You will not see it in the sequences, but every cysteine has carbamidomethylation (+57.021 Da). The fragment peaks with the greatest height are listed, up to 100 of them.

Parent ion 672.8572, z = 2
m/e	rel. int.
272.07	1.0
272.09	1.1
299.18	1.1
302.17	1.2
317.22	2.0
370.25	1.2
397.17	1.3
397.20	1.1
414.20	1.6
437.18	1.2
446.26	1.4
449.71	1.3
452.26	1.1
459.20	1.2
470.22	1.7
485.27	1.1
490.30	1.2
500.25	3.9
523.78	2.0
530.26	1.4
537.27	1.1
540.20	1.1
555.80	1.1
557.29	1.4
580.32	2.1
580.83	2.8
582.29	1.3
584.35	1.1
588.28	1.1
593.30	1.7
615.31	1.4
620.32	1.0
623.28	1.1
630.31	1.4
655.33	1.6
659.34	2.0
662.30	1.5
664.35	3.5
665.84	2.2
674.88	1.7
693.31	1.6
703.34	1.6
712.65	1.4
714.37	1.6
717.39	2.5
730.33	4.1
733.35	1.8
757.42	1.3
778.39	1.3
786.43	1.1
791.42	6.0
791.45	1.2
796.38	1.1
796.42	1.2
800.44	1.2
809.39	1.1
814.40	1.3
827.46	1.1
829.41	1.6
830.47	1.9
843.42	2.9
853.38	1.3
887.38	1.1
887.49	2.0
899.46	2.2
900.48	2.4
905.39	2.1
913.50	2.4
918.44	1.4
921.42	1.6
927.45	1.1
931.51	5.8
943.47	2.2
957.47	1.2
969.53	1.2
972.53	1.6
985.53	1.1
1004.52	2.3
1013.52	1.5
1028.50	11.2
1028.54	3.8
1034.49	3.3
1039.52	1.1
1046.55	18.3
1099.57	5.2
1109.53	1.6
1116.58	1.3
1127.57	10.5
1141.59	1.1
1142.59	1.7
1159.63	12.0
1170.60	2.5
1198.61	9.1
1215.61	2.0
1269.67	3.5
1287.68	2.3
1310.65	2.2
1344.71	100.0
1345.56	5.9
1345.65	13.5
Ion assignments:
ion	m/z
y3 +VAK	317.22
y4 +E	446.26
y6 +RD	717.39
y7 +L	830.47
y8 +T	931.51
y9 +D	1046.55
y9^2+	523.78
y10 +I	1159.63
y10^2+	580.32
y11 +Q	1287.68
b4	414.20
b8	899.46
b9 +E	1028.50
b10 +V	1127.57
b11 +A	1198.61
y8-18	913.50
y9-18	1028.54
y10-17	1142.59
y11-18	1269.67
b4-17	397.17
a10	1099.57
a11	1170.60
prec-17^2+	664.35
prec	1344.71
internal-RDEV	500.25
Candidate peptides:
1. GQIDTLRDEVAK	0.99
Modifications: none; Matched intensity: 61%; Bonds covered: 10 of 11; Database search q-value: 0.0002; Protein match: Small ribosomal subunit protein uS13 (rpsM, P0A7T1); Location: 51-62; Species: Escherichia coli; Neutral mass: 1343.700 Da; Peptide ends: one end was not made by the enzyme; Residues the ladder does not order: R7-D8

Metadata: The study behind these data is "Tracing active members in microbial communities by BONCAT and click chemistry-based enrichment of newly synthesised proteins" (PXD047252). The study covers Saccharomyces cerevisiae and Escherichia coli str. K-12 substr. W3110. The proteins underwent trypsin digestion. MS/MS acquired on Bruker Daltonics timsTOF series.